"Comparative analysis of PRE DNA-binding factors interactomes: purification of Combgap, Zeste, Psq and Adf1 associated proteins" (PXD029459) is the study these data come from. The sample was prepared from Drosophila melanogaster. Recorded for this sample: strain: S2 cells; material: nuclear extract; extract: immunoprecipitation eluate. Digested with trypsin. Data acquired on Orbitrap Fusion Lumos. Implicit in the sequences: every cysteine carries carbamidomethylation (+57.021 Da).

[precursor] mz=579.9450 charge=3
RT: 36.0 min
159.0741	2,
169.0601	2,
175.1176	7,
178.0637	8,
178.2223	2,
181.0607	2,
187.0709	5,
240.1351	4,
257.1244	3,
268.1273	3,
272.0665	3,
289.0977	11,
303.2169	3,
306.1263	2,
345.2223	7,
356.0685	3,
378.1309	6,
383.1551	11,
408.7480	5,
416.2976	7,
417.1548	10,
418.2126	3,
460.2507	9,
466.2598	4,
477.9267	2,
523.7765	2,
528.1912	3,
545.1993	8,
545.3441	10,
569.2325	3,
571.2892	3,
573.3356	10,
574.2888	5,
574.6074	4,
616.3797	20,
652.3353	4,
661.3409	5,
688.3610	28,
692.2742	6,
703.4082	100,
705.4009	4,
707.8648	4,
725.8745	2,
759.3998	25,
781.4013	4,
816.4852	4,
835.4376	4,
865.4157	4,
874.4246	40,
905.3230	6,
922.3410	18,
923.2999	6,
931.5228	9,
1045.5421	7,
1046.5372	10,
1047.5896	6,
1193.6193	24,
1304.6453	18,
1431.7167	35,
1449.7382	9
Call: CQQQFDDISAEIKR
Estimated probability: 0.99
Elemental formula: C72H116N22O26S | Error: -1.2 ppm | Share of listed intensity explained: 59% | Bond coverage: 12 of 13 | Source protein: RE32163p (Snx1, Q8MS29) | Residues: 399-412
Identified fragments:
159.0741	2 "?",
169.0601	2 "?",
175.1176	7 "y1",
178.0637	8 "?",
178.2223	2 "?",
181.0607	2 "?",
187.0709	5 "?",
240.1351	4 "?",
257.1244	3 "internal-QQ",
268.1273	3 "?",
272.0665	3 "b2-17",
289.0977	11 "b2",
303.2169	3 "y2",
306.1263	2 "?",
345.2223	7 "?",
356.0685	3 "?",
378.1309	6 "internal-FDD",
383.1551	11 "?",
408.7480	5 "y7^2+",
416.2976	7 "y3",
417.1548	10 "b3",
418.2126	3 "?",
460.2507	9 "?",
466.2598	4 "y8^2+",
477.9267	2 "?",
523.7765	2 "y9^2+",
528.1912	3 "b4-17",
545.1993	8 "?",
545.3441	10 "y4",
569.2325	3 "?",
571.2892	3 "?",
573.3356	10 "?",
574.2888	5 "?",
574.6074	4 "?",
616.3797	20 "y5",
652.3353	4 "y11-18^2+",
661.3409	5 "y11^2+",
688.3610	28 "?",
692.2742	6 "b5",
703.4082	100 "y6",
705.4009	4 "?",
707.8648	4 "?",
725.8745	2 "?",
759.3998	25 "?",
781.4013	4 "?",
816.4852	4 "y7",
835.4376	4 "?",
865.4157	4 "?",
874.4246	40 "?",
905.3230	6 "b7-17",
922.3410	18 "b7",
923.2999	6 "?",
931.5228	9 "y8",
1045.5421	7 "?",
1046.5372	10 "y9",
1047.5896	6 "?",
1193.6193	24 "y10",
1304.6453	18 "y11-17",
1431.7167	35 "y12-18",
1449.7382	9 "y12"